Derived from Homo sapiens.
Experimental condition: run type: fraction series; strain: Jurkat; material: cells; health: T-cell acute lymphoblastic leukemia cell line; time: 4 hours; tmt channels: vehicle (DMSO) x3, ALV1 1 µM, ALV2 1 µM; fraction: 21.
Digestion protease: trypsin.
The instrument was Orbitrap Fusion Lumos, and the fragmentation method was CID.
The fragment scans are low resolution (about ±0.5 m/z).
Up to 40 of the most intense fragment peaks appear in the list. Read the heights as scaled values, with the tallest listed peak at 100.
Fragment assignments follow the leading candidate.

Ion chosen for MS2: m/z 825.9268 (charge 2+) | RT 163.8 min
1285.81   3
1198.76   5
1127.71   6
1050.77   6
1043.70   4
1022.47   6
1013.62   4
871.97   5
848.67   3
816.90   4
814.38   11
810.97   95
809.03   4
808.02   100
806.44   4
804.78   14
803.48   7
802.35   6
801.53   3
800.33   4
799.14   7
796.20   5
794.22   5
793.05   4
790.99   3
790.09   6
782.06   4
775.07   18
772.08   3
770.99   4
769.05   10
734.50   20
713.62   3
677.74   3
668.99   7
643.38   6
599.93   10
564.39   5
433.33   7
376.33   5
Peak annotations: 814.38 (b6+) | 1127.71 (b9+) | 1198.76 (b10+) | 1285.81 (b11+)
Best candidate: [TMT6plex]-VPSTEAEALASSLM[Oxidation] (65%)
Measured neutral mass: 1649.839 Da